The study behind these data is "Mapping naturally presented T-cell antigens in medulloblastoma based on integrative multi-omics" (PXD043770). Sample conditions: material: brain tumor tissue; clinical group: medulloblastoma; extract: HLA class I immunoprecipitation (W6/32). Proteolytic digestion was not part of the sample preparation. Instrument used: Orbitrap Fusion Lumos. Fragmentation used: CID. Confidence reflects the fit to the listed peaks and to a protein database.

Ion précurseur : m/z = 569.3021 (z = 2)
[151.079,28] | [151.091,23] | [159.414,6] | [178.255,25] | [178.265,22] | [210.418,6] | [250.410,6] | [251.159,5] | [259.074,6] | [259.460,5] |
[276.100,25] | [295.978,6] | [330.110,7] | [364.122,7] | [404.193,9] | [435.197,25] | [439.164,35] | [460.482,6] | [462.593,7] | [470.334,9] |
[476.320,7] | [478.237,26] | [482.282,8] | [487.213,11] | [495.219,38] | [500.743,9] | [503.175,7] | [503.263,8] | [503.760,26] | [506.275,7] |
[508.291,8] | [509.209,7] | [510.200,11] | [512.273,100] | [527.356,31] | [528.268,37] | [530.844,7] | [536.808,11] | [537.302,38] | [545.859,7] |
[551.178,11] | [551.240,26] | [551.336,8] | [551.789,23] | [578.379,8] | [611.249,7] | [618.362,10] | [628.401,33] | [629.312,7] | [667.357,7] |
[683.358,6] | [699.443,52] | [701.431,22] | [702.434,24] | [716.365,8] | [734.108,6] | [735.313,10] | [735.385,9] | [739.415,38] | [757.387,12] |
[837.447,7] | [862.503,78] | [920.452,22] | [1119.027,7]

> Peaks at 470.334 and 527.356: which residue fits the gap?
Gap: 57.022 | Match: glycine (G) | Residue mass: 57.021

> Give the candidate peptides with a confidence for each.
M(+15.99)QYATGPLLK (99%)

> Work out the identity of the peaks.
259.074 (b_2-NH3); 276.100 (b_2); 439.164 (b_3); 470.334 (y_4); 510.200 (b_4); 527.356 (y_5); 537.302 (prec-CH4SO(2+)); 611.249 (b_5); 628.401 (y_6); 699.443 (y_7); 862.503 (y_8)